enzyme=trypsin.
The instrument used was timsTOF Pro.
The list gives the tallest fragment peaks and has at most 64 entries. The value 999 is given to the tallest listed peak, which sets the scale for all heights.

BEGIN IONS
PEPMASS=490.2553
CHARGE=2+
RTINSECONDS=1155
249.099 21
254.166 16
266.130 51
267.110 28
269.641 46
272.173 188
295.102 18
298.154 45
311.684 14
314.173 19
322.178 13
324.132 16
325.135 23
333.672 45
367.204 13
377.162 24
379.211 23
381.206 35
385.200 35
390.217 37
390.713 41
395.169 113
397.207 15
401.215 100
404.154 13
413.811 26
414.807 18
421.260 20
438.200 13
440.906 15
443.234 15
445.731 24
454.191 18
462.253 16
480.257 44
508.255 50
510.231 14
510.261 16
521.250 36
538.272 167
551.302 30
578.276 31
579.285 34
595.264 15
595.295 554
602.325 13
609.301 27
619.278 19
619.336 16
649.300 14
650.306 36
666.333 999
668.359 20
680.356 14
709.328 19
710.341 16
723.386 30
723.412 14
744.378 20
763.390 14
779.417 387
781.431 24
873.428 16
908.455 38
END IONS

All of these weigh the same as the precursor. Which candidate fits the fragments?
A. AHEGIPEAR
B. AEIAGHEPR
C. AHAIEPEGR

The answer is AEIAGHEPR, option B. Series b and y, matched ions: 3 for A, 13 for B and 1 for C.

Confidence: 0.99
Peaks accounted for: 272.173 y2; 401.215 y3; 538.272 y4; 269.641 y4²⁺; 595.295 y5; 298.154 y5²⁺; 666.333 y6; 333.672 y6²⁺; 779.417 y7; 390.217 y7²⁺; 908.455 y8; 314.173 b3; 579.285 b6; 521.250 y4-NH3; 578.276 y5-NH3; 649.300 y6-NH3; 381.206 y7-H2O²⁺; 445.731 y8-H2O²⁺; 367.204 b4-H2O; 249.099 internal HE-H2O; 267.110 internal HE; 324.132 internal GHE; 379.211 internal IAGH; 395.169 internal AGHE